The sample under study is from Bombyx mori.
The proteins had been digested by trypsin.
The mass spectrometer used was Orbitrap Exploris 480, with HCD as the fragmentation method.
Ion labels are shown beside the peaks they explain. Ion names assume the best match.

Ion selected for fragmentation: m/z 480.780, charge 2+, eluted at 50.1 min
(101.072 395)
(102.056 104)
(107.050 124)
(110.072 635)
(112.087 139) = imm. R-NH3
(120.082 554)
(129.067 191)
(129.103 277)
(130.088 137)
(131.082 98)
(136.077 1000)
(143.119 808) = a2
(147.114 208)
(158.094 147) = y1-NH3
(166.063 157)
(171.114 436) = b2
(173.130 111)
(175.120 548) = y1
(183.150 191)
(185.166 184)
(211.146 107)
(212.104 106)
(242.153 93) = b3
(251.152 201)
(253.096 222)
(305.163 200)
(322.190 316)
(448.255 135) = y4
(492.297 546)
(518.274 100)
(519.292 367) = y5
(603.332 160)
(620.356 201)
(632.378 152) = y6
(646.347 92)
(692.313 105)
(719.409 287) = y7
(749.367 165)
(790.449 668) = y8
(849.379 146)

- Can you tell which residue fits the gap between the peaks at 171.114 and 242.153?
  The distance between the peaks is 71.039, which fits the residue mass of alanine (A), 71.037.

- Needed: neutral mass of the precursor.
  The calculation (m/z − 1.00728) × 2 returns 959.545 Da.

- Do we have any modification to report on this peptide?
  Nope.

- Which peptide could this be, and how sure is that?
  - AVASLASSVR	99%

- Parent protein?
  Hamartin (A0A8R2M171), residues 218 to 227.

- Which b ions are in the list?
  b2 and b3.

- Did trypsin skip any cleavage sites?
  No missed sites.

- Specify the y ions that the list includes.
  y1, y4, y5, y6, y7 and y8.